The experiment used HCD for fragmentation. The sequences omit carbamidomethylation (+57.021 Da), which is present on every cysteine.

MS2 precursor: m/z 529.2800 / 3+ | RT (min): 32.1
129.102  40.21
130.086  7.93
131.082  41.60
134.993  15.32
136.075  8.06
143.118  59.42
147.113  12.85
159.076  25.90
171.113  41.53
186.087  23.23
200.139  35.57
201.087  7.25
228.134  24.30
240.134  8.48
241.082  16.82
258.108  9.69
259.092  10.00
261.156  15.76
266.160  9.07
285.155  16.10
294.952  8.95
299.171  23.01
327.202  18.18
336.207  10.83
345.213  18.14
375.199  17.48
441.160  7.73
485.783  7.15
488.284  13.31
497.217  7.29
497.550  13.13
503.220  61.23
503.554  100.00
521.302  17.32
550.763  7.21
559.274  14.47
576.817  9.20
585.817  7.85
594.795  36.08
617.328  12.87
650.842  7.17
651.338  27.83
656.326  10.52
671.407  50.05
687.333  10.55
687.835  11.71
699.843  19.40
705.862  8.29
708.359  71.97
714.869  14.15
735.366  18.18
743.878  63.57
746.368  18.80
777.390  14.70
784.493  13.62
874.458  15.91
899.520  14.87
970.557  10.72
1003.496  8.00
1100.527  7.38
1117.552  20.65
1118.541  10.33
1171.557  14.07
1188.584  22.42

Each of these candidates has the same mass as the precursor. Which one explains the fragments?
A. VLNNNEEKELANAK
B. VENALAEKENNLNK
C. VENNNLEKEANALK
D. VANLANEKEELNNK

Result: D, VANLANEKEELNNK. Ion types: b and y; matched: 4 for A, 5 for B, 2 for C and 18 for D.

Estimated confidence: high
Explained peaks: 129.10 [y1-H2O], 130.09 [y1-NH3], 131.08 [y2^2+], 143.12 [a2], 147.11 [y1], 171.11 [b2], 186.09 [internal AN], 200.14 [internal NL-CO], 228.13 [internal NL], 241.08 [internal EE-H2O], 259.09 [internal EE], 261.16 [y2], 285.16 [b3], 299.17 [internal ANL], 375.20 [y3], 488.28 [y4], 550.76 [y9-NH3^2+], 559.27 [y9^2+], 594.80 [y10^2+], 617.33 [y5], 651.34 [y11^2+], 699.84 [y12-NH3^2+], 708.36 [y12^2+], 735.37 [y13-NH3^2+], 743.88 [y13^2+], 746.37 [y6], 874.46 [y7], 1003.50 [y8], 1100.53 [y9-NH3], 1117.55 [y9], 1171.56 [y10-NH3], 1188.58 [y10]